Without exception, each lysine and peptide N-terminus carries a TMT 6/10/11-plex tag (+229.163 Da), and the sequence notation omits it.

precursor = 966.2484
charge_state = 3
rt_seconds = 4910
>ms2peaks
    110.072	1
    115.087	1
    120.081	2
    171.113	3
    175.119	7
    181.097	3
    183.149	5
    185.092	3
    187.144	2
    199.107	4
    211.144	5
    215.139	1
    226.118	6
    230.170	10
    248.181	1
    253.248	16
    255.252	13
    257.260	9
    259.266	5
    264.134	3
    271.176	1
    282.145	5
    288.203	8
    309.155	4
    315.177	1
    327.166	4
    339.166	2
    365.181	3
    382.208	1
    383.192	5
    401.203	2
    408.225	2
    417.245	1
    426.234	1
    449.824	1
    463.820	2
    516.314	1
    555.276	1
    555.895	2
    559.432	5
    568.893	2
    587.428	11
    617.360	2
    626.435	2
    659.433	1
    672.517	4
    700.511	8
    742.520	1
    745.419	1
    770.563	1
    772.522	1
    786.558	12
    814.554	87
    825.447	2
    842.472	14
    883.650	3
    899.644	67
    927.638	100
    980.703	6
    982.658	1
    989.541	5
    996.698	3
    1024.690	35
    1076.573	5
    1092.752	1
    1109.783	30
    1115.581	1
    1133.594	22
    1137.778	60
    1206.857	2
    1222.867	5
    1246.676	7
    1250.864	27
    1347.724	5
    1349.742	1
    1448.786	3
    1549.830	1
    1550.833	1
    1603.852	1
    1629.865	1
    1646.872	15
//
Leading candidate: KLNLPILPTTTIGSFPQTVELR, 99%
Mass error: +1.1 ppm | Order not shown by the fragments: none
Ion assignments: 927.638 -> b(4) | 814.554 -> b(3) | 899.644 -> a(4) | 1137.778 -> b(6) | 1024.690 -> b(5) | 1109.783 -> a(6) | 1250.864 -> b(7) | 1133.594 -> y(10) | 1646.872 -> y(15) | 842.472 -> y(7) | 786.558 -> a(3) | 587.428 -> b(1) | 230.170 -> cleaved tag | 288.203 -> y(2) | 700.511 -> b(2) | 1246.676 -> y(11) | 175.119 -> y(1) | 226.118 -> internal PQ | 183.149 -> internal LP-CO | 559.432 -> a(1) | 1347.724 -> y(12) | 211.144 -> internal LP | 1076.573 -> y(9) | 1222.867 -> a(7) | 989.541 -> y(8) | 672.517 -> a(2) | 327.166 -> internal PQT | 309.155 -> internal PQT-H2O | 199.107 -> internal PT | 181.097 -> internal PT-H2O | 171.113 -> internal IG | 1448.786 -> y(13) | 996.698 -> a(5) | 825.447 -> y(7)-NH3 | 120.081 -> immonium F | 617.360 -> y(5) | 401.203 -> internal PTTT | 187.144 -> internal TI-CO | 1550.833 -> y(14)+i | 555.276 -> internal PQTVE | 1549.830 -> y(14) | 215.139 -> internal TI | 745.419 -> y(6) | 426.234 -> internal PQTV | 1115.581 -> y(10)-H2O | 516.314 -> y(4) | 417.245 -> y(3) | 271.176 -> y(2)-NH3

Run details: Species: Lathyrus oleraceus subsp. oleraceus. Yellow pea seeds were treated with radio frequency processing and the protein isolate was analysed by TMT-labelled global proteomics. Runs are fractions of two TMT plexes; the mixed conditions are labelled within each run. The sample: material: seed protein isolate. Proteolysis: trypsin. Instrument: Q Exactive.